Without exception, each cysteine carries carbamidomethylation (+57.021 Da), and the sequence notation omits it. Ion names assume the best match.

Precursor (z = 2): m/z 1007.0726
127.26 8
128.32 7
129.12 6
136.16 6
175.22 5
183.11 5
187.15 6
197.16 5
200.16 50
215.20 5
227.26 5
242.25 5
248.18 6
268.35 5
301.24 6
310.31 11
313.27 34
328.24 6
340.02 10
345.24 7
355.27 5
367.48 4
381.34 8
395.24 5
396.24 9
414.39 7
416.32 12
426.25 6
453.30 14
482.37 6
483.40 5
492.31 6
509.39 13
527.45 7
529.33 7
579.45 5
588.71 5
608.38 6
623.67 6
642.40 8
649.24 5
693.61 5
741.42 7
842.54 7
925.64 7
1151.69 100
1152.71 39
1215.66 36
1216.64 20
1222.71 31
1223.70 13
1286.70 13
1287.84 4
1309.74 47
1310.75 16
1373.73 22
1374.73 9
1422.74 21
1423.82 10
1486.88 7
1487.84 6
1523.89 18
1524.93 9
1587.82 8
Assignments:
- y(1), 175.22
- y(3), 345.24
- y(4), 416.32
- y(5), 529.33
- y(6), 642.40
- y(7), 741.42
- y(8), 842.54
- y(11), 1215.66
- y(11)^2, 608.38
- y(12), 1286.70
- y(13), 1373.73
- y(14), 1486.88
- y(15), 1587.82
- b(2), 200.16
- b(3), 313.27
- b(4), 426.25
- b(5), 527.45
- y(3)-17, 328.24
- b(2)-17, 183.11
- b(5)-18, 509.39
- y(11) M+1, 1216.64
- y(12) M+1, 1287.84
- y(13) M+1, 1374.73
- y(14) M+1, 1487.84
Sequences that fit:
1. AQLLTLSAPEM[+15.9949]TVLLAGLR - high, 99%
Calculated monoisotopic mass: 2012.1340 Da
Precursor error: -1.7 ppm
Matched intensity: 38%
Stretches of unproven order: A1-Q2, P9-M11, G17-L18

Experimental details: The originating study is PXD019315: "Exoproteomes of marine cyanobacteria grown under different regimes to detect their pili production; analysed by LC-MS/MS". Sample source (organism): Synechococcus sp. Sample conditions: strain: WH7803; genotype: wild type; medium: ASW medium. The digest was prepared with trypsin. The spectra come from Orbitrap Fusion, and fragmentation was by HCD. Fragments were measured at unit resolution, so match them within 0.5 m/z.